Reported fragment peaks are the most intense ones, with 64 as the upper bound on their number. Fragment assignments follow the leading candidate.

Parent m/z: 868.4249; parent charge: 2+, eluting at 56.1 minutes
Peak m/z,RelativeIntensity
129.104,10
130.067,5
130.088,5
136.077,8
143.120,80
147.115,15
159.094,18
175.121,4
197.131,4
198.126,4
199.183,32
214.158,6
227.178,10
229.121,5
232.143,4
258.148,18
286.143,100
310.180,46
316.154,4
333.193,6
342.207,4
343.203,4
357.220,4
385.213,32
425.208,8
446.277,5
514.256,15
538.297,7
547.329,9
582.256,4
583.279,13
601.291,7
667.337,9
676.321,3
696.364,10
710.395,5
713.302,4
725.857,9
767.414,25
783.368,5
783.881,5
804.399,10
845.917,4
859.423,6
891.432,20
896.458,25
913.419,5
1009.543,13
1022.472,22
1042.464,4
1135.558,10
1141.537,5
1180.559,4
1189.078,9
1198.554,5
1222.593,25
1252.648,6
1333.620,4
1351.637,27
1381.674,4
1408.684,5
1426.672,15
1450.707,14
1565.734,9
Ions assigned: 147.115 [y(1) +K], 310.180 [y(2) +Y], 425.208 [y(3) +D], 538.297 [y(4) +L], 667.337 [y(5) +E], 804.399 [y(6) +H], 891.432 [y(7) +S], 1022.472 [y(8) +M], 1135.558 [y(9) +L], 1222.593 [y(10) +S], 1351.637 [y(11) +E], 676.321 [y(11)^2+], 1450.707 [y(12) +V], 725.857 [y(12)^2+], 1565.734 [y(13) +D], 783.368 [y(13)^2+], 286.143 [b(2) +[Carbamidomethyl]-LD], 385.213 [b(3) +V], 514.256 [b(4) +E], 601.291 [b(5) +S], 1198.554 [b(10)], 1426.672 [b(12) +LD], 129.104 [y(1)-H2O], 130.088 [y(1)-NH3], 1333.620 [y(11)-H2O], 583.279 [b(5)-H2O], 696.364 [b(6)-H2O], 143.120 [a(1)], 258.148 [a(2)], 357.220 [a(3)], 859.423 [parent-H2O^2+], 229.121 [VE internal], 316.154 [VES internal], 136.077 [Y immonium]
Possible sequences:
1) [Carbamidomethyl]-LDVESLMSHELDYK | 85%
PTMs: carbamidomethylation on the N-terminus; Formula: C75H118N18O27S; Calculated monoisotopic mass: 1734.8135 Da; Share of listed intensity explained: 71%; Bond coverage: 13 of 13; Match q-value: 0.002; Protein: Zinc-dependent alcohol dehydrogenase family protein (KII88_01880, A0AB35FY11); Organism: Leuconostoc gelidum; Observed mass: 1734.835 Da

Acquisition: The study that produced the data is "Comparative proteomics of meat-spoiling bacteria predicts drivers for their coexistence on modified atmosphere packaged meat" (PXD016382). Experimental condition: material: bacterial cells; medium: meat simulation medium; time: exponential growth phase. The proteins had been digested by trypsin. Spectra were recorded on Q Exactive HF-X using HCD fragmentation.